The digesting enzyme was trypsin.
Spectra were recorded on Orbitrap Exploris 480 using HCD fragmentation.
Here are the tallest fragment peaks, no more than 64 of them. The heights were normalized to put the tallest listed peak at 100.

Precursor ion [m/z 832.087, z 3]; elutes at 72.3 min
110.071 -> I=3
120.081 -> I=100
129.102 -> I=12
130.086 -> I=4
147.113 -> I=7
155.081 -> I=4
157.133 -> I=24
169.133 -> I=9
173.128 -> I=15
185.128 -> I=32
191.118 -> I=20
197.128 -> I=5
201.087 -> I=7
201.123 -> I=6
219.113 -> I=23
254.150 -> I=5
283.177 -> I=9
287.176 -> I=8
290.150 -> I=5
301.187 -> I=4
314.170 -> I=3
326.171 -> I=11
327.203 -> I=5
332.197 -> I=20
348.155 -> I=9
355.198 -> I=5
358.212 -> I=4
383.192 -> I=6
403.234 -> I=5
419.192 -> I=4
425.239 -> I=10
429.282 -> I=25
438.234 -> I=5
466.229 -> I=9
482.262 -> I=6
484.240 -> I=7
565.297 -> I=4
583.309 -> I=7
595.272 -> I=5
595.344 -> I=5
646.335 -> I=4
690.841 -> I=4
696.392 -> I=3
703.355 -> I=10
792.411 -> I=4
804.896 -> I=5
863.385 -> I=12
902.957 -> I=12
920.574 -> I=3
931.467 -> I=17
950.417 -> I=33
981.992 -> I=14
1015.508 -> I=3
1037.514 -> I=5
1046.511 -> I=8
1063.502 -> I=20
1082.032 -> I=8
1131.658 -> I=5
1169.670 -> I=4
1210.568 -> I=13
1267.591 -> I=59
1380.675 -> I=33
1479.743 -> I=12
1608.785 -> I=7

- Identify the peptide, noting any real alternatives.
  LAFAETGPVEVIGFLSC(+57.02)GGC(+57.02)PGKK (99%)

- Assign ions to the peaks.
  120.081 Imm-F, 129.102 y1-18, 130.086 y1-17, 147.113 y1, 155.081 internal GP, 157.133 a2, 169.133 internal PV-28, 173.128 internal LS-28, 185.128 b2, 191.118 internal AF-28, 197.128 internal PV, 201.087 internal AE, 201.123 internal LS, 219.113 internal AF, 254.150 internal GPV, 283.177 internal PGK, 290.150 internal AFA, 326.171 internal PVE, 332.197 b3, 348.155 internal FAE, 355.198 internal TGPV, 383.192 internal GPVE, 403.234 b4, 419.192 internal AFAE, 425.239 internal PVEV, 429.282 y4, 595.344 internal PVEVIG, 646.335 y6, 690.841 y13^2, 703.355 y7, 804.896 y15^2, 863.385 y8, 902.957 y17^2, 931.467 y18^2, 950.417 y9, 981.992 y19^2, 1015.508 b10, 1037.514 y20-18^2, 1046.511 y20^2, 1063.502 y10, 1082.032 y21^2, 1210.568 y11, 1267.591 y12, 1380.675 y13, 1479.743 y14, 1608.785 y15

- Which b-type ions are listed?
  b2, b3, b4 and b10.